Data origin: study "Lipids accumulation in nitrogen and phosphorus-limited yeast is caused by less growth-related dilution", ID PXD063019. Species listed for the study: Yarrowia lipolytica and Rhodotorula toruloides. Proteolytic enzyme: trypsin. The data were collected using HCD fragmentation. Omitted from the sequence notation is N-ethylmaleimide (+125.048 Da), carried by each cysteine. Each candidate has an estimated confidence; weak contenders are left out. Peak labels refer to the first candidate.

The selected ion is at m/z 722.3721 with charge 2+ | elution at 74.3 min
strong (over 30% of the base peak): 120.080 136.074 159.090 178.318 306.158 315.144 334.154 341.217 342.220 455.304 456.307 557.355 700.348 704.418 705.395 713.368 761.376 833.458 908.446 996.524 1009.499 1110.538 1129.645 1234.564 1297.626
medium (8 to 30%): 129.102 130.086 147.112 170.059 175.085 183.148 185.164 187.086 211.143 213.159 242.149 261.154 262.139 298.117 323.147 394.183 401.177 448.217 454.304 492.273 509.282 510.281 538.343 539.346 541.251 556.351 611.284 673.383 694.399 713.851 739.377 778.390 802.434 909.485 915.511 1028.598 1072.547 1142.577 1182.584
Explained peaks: b8 (996.52), imm W (159.09), b10 (1297.63), b7 (833.46), b6 (705.40), precursor-H2O^2+ (713.37), imm Y (136.07), y3 (448.22), precursor-NH3^2+ (713.85), y1 (147.11), y2 (262.14), b9 (1182.58), y4 (611.28), y1-H2O (129.10), y1-NH3 (130.09)
Call: [Gln->pyro-Glu]-QLRNPLQYWDK
Estimated probability: 99%
Close rivals: n/a
Modified residues: cyclisation to pyroglutamate on the N-terminus
Mass error: -0.7 ppm
Explained intensity: 25%
Backbone bonds with an ion: 5 of 10
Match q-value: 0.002
Protein match: BY PROTMAP: gi|472588555|gb|EMS26027.1| NADH dehydrogenase (Ubiquinone) 1 beta subcomplex 8 [Rhodosporidium toruloides NP11] gi|647396344|emb|CDR38440.1| RHTO0S03e09538g1_1 [Rhodosporidium toruloides] (FGENESH: predicted gene_1.478, A0A0K3C7I1)
Stretches of unproven order: Q1-L6